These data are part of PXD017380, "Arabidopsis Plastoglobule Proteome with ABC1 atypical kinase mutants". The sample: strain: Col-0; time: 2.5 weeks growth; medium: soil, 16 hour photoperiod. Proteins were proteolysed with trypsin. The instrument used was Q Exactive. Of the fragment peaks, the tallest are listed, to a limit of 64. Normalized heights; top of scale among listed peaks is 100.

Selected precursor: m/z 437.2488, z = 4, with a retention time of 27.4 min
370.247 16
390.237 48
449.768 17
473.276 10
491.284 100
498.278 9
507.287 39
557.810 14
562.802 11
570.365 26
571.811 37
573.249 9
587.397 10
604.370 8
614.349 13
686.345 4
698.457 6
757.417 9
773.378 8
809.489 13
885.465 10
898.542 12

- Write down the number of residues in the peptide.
  Its length is 16 residues.

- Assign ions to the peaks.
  {"390.237": "y4", "491.284": "y5 +T", "604.370": "y6 +I", "370.247": "b3 +KQL", "570.365": "b5 +SL", "698.457": "b6 +K", "898.542": "b8 +EA", "507.287": "b9²⁺ +D", "571.811": "b10²⁺ +E", "473.276": "y5-H2O", "809.489": "b7-H2O", "498.278": "b9-H2O²⁺", "562.802": "b10-H2O²⁺"}

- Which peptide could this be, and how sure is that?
  KQLSLKEADEITAATK
Certainty: 0.99